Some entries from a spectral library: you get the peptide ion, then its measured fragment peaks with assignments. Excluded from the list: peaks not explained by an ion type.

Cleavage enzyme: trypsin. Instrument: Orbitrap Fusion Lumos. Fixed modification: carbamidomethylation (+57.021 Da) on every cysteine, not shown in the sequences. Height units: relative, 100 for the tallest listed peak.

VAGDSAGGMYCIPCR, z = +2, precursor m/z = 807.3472
143.118|13 a2,
159.076|2 internal-SA,
171.112|12 b2,
175.119|12 y1,
203.066|2 internal-DS,
228.134|3 b3,
242.077|5 internal-GDS-H2O,
244.092|8 internal-AGD,
258.091|4 internal-PC,
260.087|4 internal-GDS,
318.123|4 y2-NH3,
324.101|3 internal-YC,
331.126|5 internal-AGDS,
335.149|3 y2,
343.161|4 b4,
415.177|26 y3-NH3,
430.194|2 b5,
432.203|64 y3,
528.258|2 y4-NH3,
545.287|11 y4,
615.274|2 b8,
705.318|24 y5,
868.381|39 y6,
999.426|15 y7,
1056.443|36 y8,
1096.447|2 y9-NH3,
1113.464|100 y9,
1184.502|38 y10,
1271.535|38 y11,
1386.564|8 y12,
1443.587|24 y13,
1514.622|7 y14
Estimated probability: 0.99

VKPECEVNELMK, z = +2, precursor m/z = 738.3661
129.103|72 y1-H2O,
130.087|5 y1-NH3,
147.113|10 y1,
199.109|14 internal-PE-CO,
227.104|14 internal-PE,
228.171|4 b2,
244.094|4 internal-NE,
278.154|13 y2,
290.082|6 internal-EC,
343.163|3 internal-EVN,
357.179|5 internal-NEL,
387.135|12 internal-PEC,
389.150|5 internal-CEV,
391.239|6 y3,
516.178|18 internal-PECE,
520.282|4 y4,
615.243|14 internal-PECEV,
634.325|16 y5,
729.294|11 internal-PECEVN,
733.392|14 y6,
862.430|11 y7,
1005.435|3 y8-NH3,
1022.467|35 y8,
1133.494|6 y9-H2O,
1151.507|23 y9,
1230.562|2 y10-H2O,
1231.535|4 y10-NH3,
1248.564|100 y10,
1376.664|8 y11
Estimated probability: 0.99